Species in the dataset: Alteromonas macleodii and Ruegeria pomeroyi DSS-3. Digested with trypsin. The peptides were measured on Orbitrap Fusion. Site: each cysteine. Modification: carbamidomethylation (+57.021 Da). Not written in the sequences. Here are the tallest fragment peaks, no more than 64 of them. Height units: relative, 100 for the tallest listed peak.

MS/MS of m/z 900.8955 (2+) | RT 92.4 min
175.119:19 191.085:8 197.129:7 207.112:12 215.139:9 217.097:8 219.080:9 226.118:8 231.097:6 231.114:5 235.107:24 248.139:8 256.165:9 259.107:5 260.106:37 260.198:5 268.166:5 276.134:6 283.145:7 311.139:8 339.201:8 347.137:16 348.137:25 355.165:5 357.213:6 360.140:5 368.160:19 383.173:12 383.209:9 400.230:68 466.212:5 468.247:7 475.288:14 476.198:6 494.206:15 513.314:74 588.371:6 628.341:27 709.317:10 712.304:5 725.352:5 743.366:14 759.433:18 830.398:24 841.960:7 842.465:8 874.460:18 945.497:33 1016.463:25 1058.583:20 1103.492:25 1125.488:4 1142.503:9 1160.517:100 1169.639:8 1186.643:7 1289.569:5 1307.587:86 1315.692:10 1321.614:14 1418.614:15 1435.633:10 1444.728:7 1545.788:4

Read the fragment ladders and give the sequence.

A neutral mass of 1799.776 Da follows from the precursor at m/z 900.8955 with charge 2+.

y-ion series, C-terminus onward, starting at 19.018 (water plus a proton):
y1 175.119: +156.101 = R
y3 400.230: +225.111 = a gap consistent with P + Q
y4 513.314: +113.084 = L/I
y5 628.341: +115.027 = D
y6 743.366: +115.025 = D
y7 830.398: +87.032 = S
y? 1016.463: +186.065 = a gap consistent with W, or A + D, or E + G
y? 1103.492: +87.029 = S
y? 1160.517: +57.025 = G
y? 1307.587: +147.070 = F
y? 1435.633: +128.046 = Q
How far from the last y ion to MH+? 365.15 = a gap (residues unknown)

Take a proton (1.007) as the start and read the b series from the N-terminus:
b2 235.107: +234.100 = a gap consistent with A + Y, or F + S, or H + P
b4 494.206: +259.099 = a gap consistent with C(+57.02) + V, or M + Q

Between the cleavages of b 235.107 and y 1435.633, by the precursor mass: 131.05 = M

Partial sequence: (234.100 Da)MQFGS(186.065 Da)SDDL(225.111 Da)R. Leu and Ile weigh the same, so both are written L.

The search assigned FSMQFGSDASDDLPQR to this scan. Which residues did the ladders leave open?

The gap of 234.100 is FS, calculated 234.100.
The gap of 186.065 is DA, calculated 186.064.
The gap of 225.111 is PQ, calculated 225.111.
Peptide mass: 1799.778 Da (calculated).

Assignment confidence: confident, 99%
Annotation: 175.119 = y_1; 191.085 = internal-SM-CO; 207.112 = a_2; 217.097 = b_2-H2O; 219.080 = internal-SM; 226.118 = internal-PQ; 235.107 = b_2; 248.139 = internal-QF-CO; 260.106 = internal-MQ; 276.134 = internal-QF; 339.201 = internal-LPQ; 347.137 = internal-SMQ; 348.137 = b_3-H2O; 400.230 = y_3; 466.212 = a_4; 476.198 = b_4-H2O; 494.206 = b_4; 513.314 = y_4; 628.341 = y_5; 709.317 = y_13-H2O 2+; 725.352 = y_6-H2O; 743.366 = y_6; 830.398 = y_7; 1016.463 = y_9; 1103.492 = y_10; 1142.503 = y_11-H2O; 1160.517 = y_11; 1289.569 = y_12-H2O; 1307.587 = y_12; 1418.614 = y_13-NH3; 1435.633 = y_13